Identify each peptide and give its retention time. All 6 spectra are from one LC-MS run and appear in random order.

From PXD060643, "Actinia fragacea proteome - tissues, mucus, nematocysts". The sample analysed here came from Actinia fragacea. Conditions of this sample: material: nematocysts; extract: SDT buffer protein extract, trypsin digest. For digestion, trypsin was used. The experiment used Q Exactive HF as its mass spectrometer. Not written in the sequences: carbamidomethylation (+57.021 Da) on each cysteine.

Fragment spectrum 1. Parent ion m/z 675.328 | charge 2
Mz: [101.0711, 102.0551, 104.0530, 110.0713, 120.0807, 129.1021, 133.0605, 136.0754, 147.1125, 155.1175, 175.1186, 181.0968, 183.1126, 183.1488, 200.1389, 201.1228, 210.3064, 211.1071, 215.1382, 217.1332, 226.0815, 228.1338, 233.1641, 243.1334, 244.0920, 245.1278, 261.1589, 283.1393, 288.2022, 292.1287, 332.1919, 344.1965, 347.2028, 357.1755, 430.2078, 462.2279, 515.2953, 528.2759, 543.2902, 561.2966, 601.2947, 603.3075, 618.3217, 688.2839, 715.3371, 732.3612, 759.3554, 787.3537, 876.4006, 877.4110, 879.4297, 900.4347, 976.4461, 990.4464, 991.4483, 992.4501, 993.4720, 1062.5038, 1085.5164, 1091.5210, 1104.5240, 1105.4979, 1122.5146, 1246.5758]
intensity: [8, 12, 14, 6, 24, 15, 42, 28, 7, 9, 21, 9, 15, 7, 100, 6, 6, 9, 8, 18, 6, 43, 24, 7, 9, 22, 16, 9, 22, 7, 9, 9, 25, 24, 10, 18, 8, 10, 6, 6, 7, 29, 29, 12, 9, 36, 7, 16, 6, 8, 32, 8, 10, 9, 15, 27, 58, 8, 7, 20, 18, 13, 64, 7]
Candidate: NLENFNGVDTAR, probability 99%
Peaks accounted for:
175.1186,y(1)
347.2028,y(3)
462.2279,y(4)
561.2966,y(5)
618.3217,y(6)
732.3612,y(7)
879.4297,y(8)
993.4720,y(9)
1122.5146,y(10)
228.1338,b(2)
357.1755,b(3)
543.2902,y(5)-H2O
601.2947,y(6)-NH3
715.3371,y(7)-NH3
976.4461,y(9)-NH3
1105.4979,y(10)-NH3
211.1071,b(2)-NH3
200.1389,a(2)
215.1382,internal LE-CO
226.0815,internal EN-H2O
243.1334,internal LE
244.0920,internal EN
102.0551,imm E
120.0807,imm F
RT (min): 37.4

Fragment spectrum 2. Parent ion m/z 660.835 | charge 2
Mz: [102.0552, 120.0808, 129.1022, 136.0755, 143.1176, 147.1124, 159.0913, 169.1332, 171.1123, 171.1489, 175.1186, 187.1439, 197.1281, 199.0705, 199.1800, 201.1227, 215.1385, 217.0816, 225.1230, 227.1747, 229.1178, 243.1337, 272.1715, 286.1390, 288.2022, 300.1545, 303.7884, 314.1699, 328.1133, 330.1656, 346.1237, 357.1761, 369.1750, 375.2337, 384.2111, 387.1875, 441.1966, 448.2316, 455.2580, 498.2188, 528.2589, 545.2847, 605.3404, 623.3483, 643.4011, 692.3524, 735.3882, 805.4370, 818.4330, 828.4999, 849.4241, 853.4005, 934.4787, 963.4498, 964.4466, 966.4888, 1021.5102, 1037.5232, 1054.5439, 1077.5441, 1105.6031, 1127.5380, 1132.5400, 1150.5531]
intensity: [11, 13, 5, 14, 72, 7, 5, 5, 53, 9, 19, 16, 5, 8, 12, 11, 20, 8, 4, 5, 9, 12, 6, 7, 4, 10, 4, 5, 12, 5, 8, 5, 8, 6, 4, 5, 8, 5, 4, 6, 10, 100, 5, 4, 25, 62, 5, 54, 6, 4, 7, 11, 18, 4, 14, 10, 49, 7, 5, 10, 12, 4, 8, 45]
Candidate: AVESELFPCLR, probability 99%
Peaks accounted for:
175.1186,y(1)
288.2022,y(2)
448.2316,y(3)
545.2847,y(4)
692.3524,y(5)
805.4370,y(6)
934.4787,y(7)
1021.5102,y(8)
1150.5531,y(9)
171.1123,b(2)
300.1545,b(3)
387.1875,b(4)
528.2589,y(4)-NH3
1132.5400,y(9)-H2O
369.1750,b(4)-H2O
498.2188,b(5)-H2O
143.1176,a(2)
199.0705,internal ES-H2O
201.1227,internal VE-CO
215.1385,internal EL-CO
217.0816,internal ES
225.1230,internal EL-H2O
229.1178,internal VE
243.1337,internal EL
328.1133,internal ESE-H2O
330.1656,internal SEL
346.1237,internal ESE
102.0552,imm E
120.0808,imm F
RT (min): 60.5

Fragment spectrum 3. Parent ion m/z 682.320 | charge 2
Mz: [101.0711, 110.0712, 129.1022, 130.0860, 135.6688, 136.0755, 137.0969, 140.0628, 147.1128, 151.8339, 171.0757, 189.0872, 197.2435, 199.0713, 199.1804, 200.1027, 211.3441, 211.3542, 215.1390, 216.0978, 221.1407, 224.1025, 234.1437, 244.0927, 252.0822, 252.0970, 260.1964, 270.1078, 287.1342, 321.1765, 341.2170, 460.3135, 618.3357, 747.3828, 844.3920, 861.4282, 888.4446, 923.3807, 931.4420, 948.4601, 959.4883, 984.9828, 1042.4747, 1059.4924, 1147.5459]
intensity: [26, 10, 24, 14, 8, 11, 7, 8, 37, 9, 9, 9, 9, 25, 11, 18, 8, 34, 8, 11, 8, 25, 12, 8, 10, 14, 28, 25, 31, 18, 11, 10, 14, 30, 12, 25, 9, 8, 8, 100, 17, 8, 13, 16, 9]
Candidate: ESAQSNGDDTVLK, probability 99%
Peaks accounted for:
147.1128,y(1)
260.1964,y(2)
460.3135,y(4)
747.3828,y(7)
861.4282,y(8)
948.4601,y(9)
1147.5459,y(11)
129.1022,y(1)-H2O
130.0860,y(1)-NH3
844.3920,y(8)-NH3
931.4420,y(9)-NH3
1059.4924,y(10)-NH3
199.0713,b(2)-H2O
270.1078,b(3)-H2O
189.0872,a(2)
200.1027,internal AQ
216.0978,internal QS
287.1342,internal SAQ
101.0711,imm Q
RT (min): 18.5

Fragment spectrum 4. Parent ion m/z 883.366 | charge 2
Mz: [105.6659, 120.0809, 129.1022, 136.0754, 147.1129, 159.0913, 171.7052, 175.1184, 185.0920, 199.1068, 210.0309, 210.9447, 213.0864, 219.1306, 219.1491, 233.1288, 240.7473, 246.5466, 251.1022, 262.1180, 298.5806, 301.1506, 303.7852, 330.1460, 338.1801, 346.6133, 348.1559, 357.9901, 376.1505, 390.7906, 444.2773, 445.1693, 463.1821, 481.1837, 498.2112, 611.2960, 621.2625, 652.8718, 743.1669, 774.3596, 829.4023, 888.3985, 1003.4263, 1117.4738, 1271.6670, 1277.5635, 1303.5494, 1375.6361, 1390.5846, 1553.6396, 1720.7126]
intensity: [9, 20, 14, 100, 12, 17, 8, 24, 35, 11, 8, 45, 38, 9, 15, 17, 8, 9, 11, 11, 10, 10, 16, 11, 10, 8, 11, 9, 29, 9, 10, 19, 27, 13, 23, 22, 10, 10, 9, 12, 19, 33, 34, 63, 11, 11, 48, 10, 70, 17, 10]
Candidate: DPYSWNDNYLCYR, probability 99%
Peaks accounted for:
175.1184,y(1)
338.1801,y(2)
498.2112,y(3)
611.2960,y(4)
774.3596,y(5)
888.3985,y(6)
1003.4263,y(7)
1117.4738,y(8)
1303.5494,y(9)
1390.5846,y(10)
1553.6396,y(11)
213.0864,b(2)
376.1505,b(3)
463.1821,b(4)
481.1837,y(3)-NH3
445.1693,b(4)-H2O
185.0920,a(2)
348.1559,a(3)
251.1022,internal YS
136.0754,imm Y
159.0913,imm W
RT (min): 66.0

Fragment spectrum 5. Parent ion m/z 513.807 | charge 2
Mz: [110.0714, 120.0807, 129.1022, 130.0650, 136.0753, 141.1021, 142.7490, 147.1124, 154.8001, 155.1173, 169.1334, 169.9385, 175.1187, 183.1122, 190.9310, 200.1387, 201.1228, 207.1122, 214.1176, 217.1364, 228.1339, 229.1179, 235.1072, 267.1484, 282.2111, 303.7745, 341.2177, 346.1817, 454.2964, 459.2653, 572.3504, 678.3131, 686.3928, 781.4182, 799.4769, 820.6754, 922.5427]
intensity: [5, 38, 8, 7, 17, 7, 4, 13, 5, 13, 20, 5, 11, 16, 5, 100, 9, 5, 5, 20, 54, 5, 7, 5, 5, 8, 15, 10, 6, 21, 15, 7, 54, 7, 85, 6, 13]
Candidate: NIINILNGR, probability 99%
Peaks accounted for:
175.1187,y(1)
346.1817,y(3)
459.2653,y(4)
572.3504,y(5)
686.3928,y(6)
799.4769,y(7)
228.1339,b(2)
341.2177,b(3)
200.1387,a(2)
RT (min): 65.8

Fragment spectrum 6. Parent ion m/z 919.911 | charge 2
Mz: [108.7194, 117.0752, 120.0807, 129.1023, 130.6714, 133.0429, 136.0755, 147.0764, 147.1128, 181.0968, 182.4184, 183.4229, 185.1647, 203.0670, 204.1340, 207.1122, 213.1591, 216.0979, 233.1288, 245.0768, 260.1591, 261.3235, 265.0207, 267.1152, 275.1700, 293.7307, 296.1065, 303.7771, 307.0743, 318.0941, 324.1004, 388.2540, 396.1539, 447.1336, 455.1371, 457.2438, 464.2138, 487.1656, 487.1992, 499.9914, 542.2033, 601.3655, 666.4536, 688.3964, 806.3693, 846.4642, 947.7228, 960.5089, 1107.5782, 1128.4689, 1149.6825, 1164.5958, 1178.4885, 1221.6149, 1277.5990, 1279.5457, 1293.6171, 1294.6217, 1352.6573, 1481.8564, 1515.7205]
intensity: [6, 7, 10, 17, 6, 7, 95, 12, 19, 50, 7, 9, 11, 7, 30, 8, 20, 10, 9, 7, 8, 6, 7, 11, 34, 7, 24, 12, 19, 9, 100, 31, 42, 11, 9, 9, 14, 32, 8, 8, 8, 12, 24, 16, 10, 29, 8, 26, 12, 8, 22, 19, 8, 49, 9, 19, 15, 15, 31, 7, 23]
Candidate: YCYMGGFNGTSNVLAGK, probability 99%
Peaks accounted for:
147.1128,y(1)
204.1340,y(2)
275.1700,y(3)
388.2540,y(4)
601.3655,y(6)
688.3964,y(7)
846.4642,y(9)
960.5089,y(10)
1107.5782,y(11)
1164.5958,y(12)
1221.6149,y(13)
1352.6573,y(14)
1515.7205,y(15)
324.1004,b(2)
487.1656,b(3)
129.1023,y(1)-H2O
296.1065,a(2)
185.1647,internal VL-CO
213.1591,internal VL
455.1371,internal CYM
120.0807,imm F
133.0429,imm C(cam)
136.0755,imm Y
RT (min): 56.7